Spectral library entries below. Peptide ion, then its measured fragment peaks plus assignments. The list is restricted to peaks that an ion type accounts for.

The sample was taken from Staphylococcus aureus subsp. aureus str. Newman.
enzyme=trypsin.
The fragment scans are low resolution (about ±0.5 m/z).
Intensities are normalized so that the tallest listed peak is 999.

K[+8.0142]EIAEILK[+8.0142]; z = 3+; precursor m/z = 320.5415
137.15 147 y1-H2O
155.12 157 y1
191.17 308 y3^2
225.55 454 b4^2
249.20 184 b2-NH3
268.23 397 y2
290.25 999 b5^2
379.22 533 b3
381.36 933 y3
412.43 121 y7^2
432.34 109 b4-H2O
450.41 533 b4
510.43 359 y4
579.37 585 b5
Reliability: firm, 98%

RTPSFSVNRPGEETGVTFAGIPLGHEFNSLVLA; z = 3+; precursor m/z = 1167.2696
858.05 23 b16^2
962.52 109 b27^3 or y19-H2O^2
1000.49 118 b28^3
1017.59 125 b19^2 or a9
1023.49 178 b29-H2O^3 or b29-NH3^3
1029.64 224 y9
1046.38 131 b20^2
1061.18 488 b30-H2O^3
1067.31 241 b30^3
1100.21 999 b31^3
1102.84 652 b21^2
1137.78 480 b32^3
1207.80 87 b23^2
1236.40 32 b24^2
1296.82 164 y12
1297.84 40 y12 iso1
1304.99 159 b25^2
1369.17 23 b26^2
Reliability: firm, 99%

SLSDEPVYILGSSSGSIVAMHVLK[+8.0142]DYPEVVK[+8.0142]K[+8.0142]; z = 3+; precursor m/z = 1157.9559
600.31 28 y5-H2O
618.54 27 y5
710.43 64 b7-H2O
711.41 26 b7-H2O iso1
715.46 69 y6
841.34 105 y14^2
873.50 90 b8-H2O
878.73 91 y7
975.53 108 y8-H2O
981.79 135 y17-H2O^2
1019.11 126 y18^2
1062.89 168 y19^2
1091.45 198 y30^3
1106.51 298 y20^2 or b22-H2O^2
1140.71 126 y21-H2O^2
1178.34 612 y22^2
1225.85 140 y23-H2O^2 or y10-NH3
1235.02 999 y23^2
1291.51 373 y24^2
1372.76 278 y25^2
1422.55 83 y26^2
1470.81 621 y27^2
1478.95 66 y12
1535.66 85 y28^2
1659.36 32 b31^2
Reliability: firm, 99%

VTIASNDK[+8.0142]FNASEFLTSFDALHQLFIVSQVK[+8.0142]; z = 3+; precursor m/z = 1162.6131
469.45 392 y4
568.40 332 y5
603.88 230 y10^2
660.55 179 y11^2
681.52 230 y6
693.67 170 b13^2
696.24 208 y12^2
701.47 270 b7
753.52 403 y13^2
828.52 540 y7
829.62 229 y7 iso1
886.84 244 b24^3
941.68 545 y8
942.60 278 y8 iso1
966.51 252 b9-H2O
1051.35 574 y18^2
1058.58 995 y28^3
1069.76 932 y9
1206.76 979 y10
1207.67 676 y10 iso1
1209.54 562 b22^2
1251.93 610 y22^2
1273.11 429 b23^2
1325.45 999 y23^2
1330.14 455 b24^2
1368.70 387 b13-NH3
1390.83 639 y12
1393.69 830 y24^2
1451.07 599 y25^2
1459.78 549 b26^2
1506.05 430 y13
1508.10 694 y26^2
1551.67 951 y27^2
1587.16 450 y28^2
1608.04 247 b29-H2O^2
1645.89 221 b15
1652.97 478 y14
1666.83 243 b30^2
1739.98 482 y15
1741.15 249 y15 iso1
1841.06 347 y16
Reliability: firm, 99%